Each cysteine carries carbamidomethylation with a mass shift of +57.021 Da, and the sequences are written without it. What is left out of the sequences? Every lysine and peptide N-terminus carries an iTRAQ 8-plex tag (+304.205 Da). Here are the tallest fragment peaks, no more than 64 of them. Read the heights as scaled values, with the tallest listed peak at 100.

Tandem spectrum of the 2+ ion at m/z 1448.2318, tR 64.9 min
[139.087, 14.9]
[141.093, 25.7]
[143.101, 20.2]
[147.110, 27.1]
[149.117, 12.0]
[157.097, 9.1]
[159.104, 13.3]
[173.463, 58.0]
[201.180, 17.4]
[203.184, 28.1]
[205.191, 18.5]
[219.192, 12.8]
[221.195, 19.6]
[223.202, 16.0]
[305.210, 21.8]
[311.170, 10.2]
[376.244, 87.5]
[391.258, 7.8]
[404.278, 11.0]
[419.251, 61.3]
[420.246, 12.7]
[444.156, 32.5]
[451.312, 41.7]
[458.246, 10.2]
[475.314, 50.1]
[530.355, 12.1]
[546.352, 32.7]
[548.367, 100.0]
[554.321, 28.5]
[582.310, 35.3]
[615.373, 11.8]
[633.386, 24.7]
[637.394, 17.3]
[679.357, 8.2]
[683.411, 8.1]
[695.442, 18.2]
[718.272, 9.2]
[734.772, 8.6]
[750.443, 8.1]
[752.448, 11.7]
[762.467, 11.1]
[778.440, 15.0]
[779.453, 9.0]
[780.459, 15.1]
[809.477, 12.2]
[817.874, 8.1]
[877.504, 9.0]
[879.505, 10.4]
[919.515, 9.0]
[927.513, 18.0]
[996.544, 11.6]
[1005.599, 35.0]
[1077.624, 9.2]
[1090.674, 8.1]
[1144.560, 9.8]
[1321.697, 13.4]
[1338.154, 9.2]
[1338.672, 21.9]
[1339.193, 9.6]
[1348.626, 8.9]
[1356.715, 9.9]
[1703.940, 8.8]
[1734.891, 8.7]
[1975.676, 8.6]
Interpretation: AVASFFSSSCVPCADPVNFPK - 99%
Modified residues: only the fixed ones | Error: -2.3 ppm | Intensity explained: 40% | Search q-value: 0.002 | Residues whose order the peaks leave open: S7-C10, V11-D15, P16-V17
Interpreted peaks:
305.210,tag ion
311.170,int. PVN
376.244,b1
451.312,y1
475.314,b2
530.355,y2-H2O
546.352,b3
548.367,y2
615.373,b4-H2O
633.386,b4
695.442,y3
780.459,b5
809.477,y4
927.513,b6
996.544,b7-H2O
1005.599,y6
1348.626,b10

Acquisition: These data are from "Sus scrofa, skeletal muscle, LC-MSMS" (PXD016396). Species of origin: Sus scrofa domesticus. Sample conditions: run type: fraction series; strain: Duroc x Landrace x Large White crossbred; material: longissimus dorsi skeletal muscle; multiplexed diets: control (1.31% lysine), lysine deficiency (0.83% lysine), lysine rescue, pooled reference; fraction: 10. Cleavage enzyme: trypsin. Spectra were recorded on Orbitrap Fusion using HCD fragmentation.